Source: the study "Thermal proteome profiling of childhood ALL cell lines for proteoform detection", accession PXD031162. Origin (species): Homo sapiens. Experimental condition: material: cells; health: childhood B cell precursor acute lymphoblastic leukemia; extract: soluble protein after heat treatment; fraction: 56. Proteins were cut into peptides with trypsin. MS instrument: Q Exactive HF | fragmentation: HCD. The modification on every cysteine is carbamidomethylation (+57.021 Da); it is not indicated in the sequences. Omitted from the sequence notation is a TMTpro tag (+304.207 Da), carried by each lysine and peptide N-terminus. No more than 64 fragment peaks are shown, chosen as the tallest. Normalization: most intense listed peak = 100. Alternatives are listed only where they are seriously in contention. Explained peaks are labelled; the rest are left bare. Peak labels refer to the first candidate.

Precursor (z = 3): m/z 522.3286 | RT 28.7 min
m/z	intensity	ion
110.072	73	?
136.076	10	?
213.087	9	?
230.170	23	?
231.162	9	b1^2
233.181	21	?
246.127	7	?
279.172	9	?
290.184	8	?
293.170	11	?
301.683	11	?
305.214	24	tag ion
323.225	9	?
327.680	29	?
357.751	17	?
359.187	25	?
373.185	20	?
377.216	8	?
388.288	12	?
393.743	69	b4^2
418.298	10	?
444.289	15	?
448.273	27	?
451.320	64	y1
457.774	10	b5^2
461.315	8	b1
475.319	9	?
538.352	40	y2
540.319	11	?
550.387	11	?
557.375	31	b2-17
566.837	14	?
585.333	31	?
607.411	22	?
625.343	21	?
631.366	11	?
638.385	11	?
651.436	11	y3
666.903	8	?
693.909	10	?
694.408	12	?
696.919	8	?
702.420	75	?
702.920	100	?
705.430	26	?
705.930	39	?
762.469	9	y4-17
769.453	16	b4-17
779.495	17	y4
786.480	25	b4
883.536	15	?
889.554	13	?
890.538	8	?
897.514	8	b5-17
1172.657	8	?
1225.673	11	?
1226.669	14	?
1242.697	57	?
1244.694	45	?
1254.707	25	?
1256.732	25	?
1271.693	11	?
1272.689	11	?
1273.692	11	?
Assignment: RLPDQLSK
Probability: 99%
Could also be: -
PTMs: only the fixed ones
Formula: C57[13C]14H123N15[15N]4O19
Monoisotopic mass: 1563.9594 Da
Mass error: +2.9 ppm
Matched intensity: 25%
Bonds covered: 5 of 7
Taxon: Homo sapiens
Precursor neutral mass: 1563.964 Da